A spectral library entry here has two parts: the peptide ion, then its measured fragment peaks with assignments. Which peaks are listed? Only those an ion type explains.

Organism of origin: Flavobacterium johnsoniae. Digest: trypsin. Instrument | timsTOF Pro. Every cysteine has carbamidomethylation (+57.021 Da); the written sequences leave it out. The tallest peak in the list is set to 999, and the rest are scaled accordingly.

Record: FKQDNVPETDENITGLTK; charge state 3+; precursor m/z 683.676
308.640; 38 <b5-NH3++>,
358.172; 44 <b6-NH3++>,
361.239; 18 <y3>,
372.186; 19 <int KQD>,
415.210; 34 <b7++>,
418.266; 86 <y4>,
438.238; 35 <y8++>,
443.178; 27 <int PETD>,
457.202; 81 <int QDNV>,
519.315; 306 <y5>,
530.260; 22 <b9++>,
572.222; 29 <int PETDE>,
578.768; 30 <b10-H2O++>,
587.778; 26 <b10++>,
605.305; 23 <a5>,
632.401; 110 <y6>,
633.299; 86 <b5>,
704.372; 91 <a6>,
708.874; 34 <y13++>,
709.315; 128 <b12++>,
715.333; 73 <b6-NH3>,
732.368; 416 <b6>,
746.439; 303 <y7>,
829.419; 26 <b7>,
875.485; 87 <y8>,
887.432; 26 <y16++>,
901.434; 52 <b16++>,
943.457; 18 <b17-NH3++>,
958.454; 70 <b8>,
990.509; 201 <y9>,
1091.563; 232 <y10>,
1174.541; 35 <b10>,
1299.645; 237 <y12-H2O>,
1317.652; 999 <y12>,
2049.022; 409 <p>
Match probability: 99%

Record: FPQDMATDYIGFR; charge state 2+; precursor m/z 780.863
217.131; 11 <a2>,
245.127; 20 <b2>,
341.143; 34 <int PQD>,
373.188; 20 <b3>,
375.136; 12 <int QDM>,
379.209; 16 <y3>,
488.214; 56 <b4>,
492.290; 26 <y4>,
543.221; 12 <int PQDMA>,
591.258; 25 <a5>,
619.258; 21 <b5>,
649.797; 28 <y11-H2O++>,
655.354; 66 <y5>,
658.801; 11 <y11++>,
690.298; 10 <b6>,
770.371; 27 <y6>,
871.432; 48 <y7>,
942.471; 78 <y8>,
1073.506; 29 <y9>,
1182.518; 14 <b10>,
1188.535; 54 <y10>,
1298.581; 19 <y11-H2O>,
1316.590; 14 <y11>,
1317.593; 17 <y11 isotope>,
1413.647; 310 <y12>,
1560.713; 999 <p>
Match probability: 99%

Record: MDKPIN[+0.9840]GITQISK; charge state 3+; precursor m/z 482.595
339.238; 67 <int KPI>,
343.196; 136 <int ITQ>,
347.226; 214 <y3>,
383.191; 56 <int PIN[+0.9840]G>,
454.267; 101 <int DKPI>,
472.224; 50 <b4>,
475.288; 176 <y4>,
527.292; 37 <y10-H2O++>,
536.310; 297 <y10++>,
567.291; 86 <b5-H2O>,
576.331; 999 <y5>,
700.325; 55 <b6>,
728.426; 68 <y7-H2O>,
746.436; 325 <y7>,
757.349; 258 <b7>,
861.469; 651 <y8>,
1071.613; 156 <y10>,
1314.728; 230 <y12>
Match probability: 99%